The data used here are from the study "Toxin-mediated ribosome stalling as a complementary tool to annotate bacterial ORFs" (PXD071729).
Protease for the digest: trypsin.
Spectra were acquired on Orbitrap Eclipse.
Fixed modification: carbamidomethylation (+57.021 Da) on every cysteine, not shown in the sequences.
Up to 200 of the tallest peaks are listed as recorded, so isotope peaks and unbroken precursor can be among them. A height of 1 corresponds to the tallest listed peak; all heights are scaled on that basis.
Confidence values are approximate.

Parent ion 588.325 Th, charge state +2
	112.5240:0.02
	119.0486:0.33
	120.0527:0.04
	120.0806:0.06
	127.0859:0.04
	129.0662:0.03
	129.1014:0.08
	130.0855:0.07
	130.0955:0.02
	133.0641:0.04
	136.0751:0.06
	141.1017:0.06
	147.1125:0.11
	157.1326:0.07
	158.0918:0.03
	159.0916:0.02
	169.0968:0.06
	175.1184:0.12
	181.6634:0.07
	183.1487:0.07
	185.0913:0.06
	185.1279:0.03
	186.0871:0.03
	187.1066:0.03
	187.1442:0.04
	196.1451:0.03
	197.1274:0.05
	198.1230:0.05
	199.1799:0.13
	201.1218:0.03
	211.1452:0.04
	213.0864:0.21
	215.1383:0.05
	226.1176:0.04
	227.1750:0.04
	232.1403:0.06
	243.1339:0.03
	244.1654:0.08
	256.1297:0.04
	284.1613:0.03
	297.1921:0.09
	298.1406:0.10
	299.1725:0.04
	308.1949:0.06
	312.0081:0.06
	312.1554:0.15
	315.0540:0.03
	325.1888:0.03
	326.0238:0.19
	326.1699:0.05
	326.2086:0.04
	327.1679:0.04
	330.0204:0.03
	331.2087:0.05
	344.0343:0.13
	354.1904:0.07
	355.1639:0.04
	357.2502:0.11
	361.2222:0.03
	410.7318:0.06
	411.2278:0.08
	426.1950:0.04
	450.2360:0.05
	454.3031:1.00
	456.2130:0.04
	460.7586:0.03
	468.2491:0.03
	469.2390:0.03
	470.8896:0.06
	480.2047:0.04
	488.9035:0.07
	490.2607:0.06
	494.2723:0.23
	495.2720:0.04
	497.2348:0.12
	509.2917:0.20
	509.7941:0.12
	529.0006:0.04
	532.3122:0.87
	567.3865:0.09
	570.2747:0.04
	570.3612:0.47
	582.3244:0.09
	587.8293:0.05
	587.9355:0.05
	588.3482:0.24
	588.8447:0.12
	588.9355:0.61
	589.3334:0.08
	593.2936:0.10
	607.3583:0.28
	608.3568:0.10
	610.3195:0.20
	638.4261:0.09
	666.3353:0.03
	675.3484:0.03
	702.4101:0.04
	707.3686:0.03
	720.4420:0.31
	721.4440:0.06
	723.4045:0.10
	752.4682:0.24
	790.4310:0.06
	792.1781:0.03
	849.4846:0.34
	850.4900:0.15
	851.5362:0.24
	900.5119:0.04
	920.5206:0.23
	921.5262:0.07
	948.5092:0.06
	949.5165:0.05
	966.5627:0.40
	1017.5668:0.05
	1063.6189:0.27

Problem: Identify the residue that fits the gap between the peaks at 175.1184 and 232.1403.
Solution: A gap of 57.0219 fits glycine (G), residue mass 57.0215.

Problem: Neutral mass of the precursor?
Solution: The calculation (m/z − 1.00728) × 2 returns 1174.635 Da.

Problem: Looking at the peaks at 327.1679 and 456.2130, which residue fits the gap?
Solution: It works out to 129.0451, which fits glutamate (E) (residue mass 129.0426).

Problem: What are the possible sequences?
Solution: TGPAELLYVGR
How sure: 99%
Lower-ranked matches: n/a

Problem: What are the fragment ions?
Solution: y7 849.4846, y6 720.4420, y5 607.3583, y4 494.2723, y8 920.5206, y9^2 509.2917, y7 iso1 850.4900, y9^2 iso1 509.7941, y1 175.1184, y5 iso1 608.3568, y8 iso1 921.5262, y2 232.1403, y6 iso1 721.4440, imm Y 136.0751, y9 1017.5668, y3 331.2087, b4 327.1679, a4 299.1725, y4 iso1 495.2720, b3 256.1297, b5 456.2130, y8^2 460.7586, y1-NH3 158.0918
Likely co-fragmented peptide: IPDVNALPPIK [z=2] - y1 147.1125, b2 211.1452, b3 326.1699, y3 357.2502, y4 454.3031, y5 567.3865, b6 610.3195, y6 638.4261, b7 723.4045, y7 752.4682, y8 851.5362, y9 966.5627, y10 1063.6189